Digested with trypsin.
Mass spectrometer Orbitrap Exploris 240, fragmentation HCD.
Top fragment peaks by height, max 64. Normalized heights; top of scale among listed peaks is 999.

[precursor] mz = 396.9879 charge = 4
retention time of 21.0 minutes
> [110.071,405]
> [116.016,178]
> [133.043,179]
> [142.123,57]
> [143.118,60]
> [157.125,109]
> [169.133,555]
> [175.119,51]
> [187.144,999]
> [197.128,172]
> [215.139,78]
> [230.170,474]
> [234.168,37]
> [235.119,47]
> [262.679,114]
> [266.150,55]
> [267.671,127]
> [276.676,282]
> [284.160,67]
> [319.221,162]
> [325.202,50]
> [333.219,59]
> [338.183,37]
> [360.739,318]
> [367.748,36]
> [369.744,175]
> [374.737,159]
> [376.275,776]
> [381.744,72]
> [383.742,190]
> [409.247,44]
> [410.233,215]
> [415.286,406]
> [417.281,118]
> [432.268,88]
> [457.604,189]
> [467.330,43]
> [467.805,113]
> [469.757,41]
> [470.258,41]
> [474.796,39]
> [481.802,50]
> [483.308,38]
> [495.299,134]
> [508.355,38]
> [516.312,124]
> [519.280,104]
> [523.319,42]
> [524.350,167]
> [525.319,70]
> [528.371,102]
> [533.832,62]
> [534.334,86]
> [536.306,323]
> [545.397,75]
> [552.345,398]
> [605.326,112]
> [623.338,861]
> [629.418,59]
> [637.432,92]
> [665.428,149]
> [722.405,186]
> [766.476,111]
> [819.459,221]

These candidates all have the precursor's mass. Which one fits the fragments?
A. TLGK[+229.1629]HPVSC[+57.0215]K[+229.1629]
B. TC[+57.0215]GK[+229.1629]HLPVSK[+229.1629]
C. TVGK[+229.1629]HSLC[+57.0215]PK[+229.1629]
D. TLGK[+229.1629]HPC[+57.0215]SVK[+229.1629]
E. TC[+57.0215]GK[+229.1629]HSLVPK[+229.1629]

Answer A: TLGK[+229.1629]HPVSC[+57.0215]K[+229.1629]. Count of matched b and y ions: 15 for A, 3 for B, 3 for C, 12 for D and 3 for E.

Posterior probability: 99%
Fragment matches: {"110.071": "immonium H", "133.043": "immonium C(cam)", "187.144": "a2", "197.128": "b2-H2O", "215.139": "b2", "230.170": "whole tag", "235.119": "HP internal", "266.150": "PVS-H2O internal", "284.160": "PVS internal", "374.737": "b5-H2O²⁺", "376.275": "y1", "383.742": "b5²⁺", "410.233": "y5²⁺", "415.286": "GK[+229.1629] internal", "432.268": "b6²⁺", "457.604": "y8³⁺", "469.757": "y6-H2O²⁺", "470.258": "y6-H2O²⁺ isotope", "481.802": "b7²⁺", "495.299": "y9³⁺", "516.312": "b8-H2O²⁺", "519.280": "y2-NH3", "525.319": "b8²⁺", "528.371": "LGK[+229.1629] internal", "536.306": "y2", "552.345": "GK[+229.1629]H internal", "605.326": "y3-H2O", "623.338": "y3", "629.418": "b4", "665.428": "LGK[+229.1629]H internal", "722.405": "y4", "766.476": "b5", "819.459": "y5"}